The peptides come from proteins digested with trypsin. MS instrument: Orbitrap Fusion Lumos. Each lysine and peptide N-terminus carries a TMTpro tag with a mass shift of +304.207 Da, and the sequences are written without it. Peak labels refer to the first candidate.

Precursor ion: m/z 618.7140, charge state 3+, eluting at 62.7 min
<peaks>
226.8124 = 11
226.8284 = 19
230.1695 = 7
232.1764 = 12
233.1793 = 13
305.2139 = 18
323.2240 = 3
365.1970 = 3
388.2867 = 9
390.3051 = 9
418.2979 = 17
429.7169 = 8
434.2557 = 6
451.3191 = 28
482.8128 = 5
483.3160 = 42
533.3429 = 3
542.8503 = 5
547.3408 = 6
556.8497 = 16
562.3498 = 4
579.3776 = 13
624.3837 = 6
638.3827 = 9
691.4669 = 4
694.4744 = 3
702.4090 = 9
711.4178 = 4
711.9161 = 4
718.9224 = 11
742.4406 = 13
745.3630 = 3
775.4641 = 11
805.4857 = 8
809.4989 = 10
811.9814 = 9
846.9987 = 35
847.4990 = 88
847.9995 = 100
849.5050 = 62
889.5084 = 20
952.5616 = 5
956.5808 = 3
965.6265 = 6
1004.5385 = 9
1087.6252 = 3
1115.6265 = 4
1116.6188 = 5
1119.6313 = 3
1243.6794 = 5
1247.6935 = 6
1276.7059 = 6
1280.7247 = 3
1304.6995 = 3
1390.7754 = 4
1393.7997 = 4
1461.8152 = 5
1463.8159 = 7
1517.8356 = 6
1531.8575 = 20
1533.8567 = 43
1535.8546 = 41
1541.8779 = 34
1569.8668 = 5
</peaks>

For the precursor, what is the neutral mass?
A neutral mass of 1853.120 Da follows from (m/z − 1.00728) × 3.

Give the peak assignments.
305.2139 → tag ion
390.3051 → a1
418.2979 → b1
451.3191 → y1
483.3160 → b3²⁺
556.8497 → b4²⁺
562.3498 → y2-NH3
579.3776 → y2
638.3827 → b5²⁺
702.4090 → b6²⁺
718.9224 → y6²⁺
742.4406 → y3
889.5084 → y4
965.6265 → b3
1004.5385 → y5

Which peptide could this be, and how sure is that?
IKDFYQK
Conf.: firm

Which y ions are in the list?
y1, y2, y3, y4, y5 and y6.